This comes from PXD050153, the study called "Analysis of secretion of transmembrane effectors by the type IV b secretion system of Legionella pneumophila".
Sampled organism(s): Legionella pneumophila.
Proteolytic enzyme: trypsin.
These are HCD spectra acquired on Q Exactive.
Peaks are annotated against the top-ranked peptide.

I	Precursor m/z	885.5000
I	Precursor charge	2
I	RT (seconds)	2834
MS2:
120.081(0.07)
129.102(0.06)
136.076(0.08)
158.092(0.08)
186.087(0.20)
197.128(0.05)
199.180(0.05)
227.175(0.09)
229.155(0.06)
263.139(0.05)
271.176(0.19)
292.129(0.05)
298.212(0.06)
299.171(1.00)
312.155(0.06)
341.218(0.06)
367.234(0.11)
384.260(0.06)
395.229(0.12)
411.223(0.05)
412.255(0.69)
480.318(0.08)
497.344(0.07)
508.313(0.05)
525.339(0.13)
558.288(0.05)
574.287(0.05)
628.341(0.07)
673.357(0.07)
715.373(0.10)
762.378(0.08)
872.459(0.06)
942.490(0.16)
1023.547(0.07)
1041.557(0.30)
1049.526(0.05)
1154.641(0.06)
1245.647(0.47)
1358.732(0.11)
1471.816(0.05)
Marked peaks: 762.378 is y6, 1049.526 is y9, 1245.647 is y11, 1358.732 is y12, 1471.816 is y13, 186.087 is b2, 299.171 is b3, 412.255 is b4, 525.339 is b5, 395.229 is b4-NH3, 508.313 is b5-NH3, 158.092 is a2, 271.176 is a3, 384.260 is a4, 497.344 is a5, 197.128 is internal-PV, 199.180 is internal-LL-CO, 227.175 is internal-LL, 298.212 is internal-ALL
Best hit: NALLLPVSSISENKVW, probability 90%
Modified residues: none | Explained intensity: 68% | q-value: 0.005 | Stretches of unproven order: N1-A2, P6-V7, S8-I10, S11-W16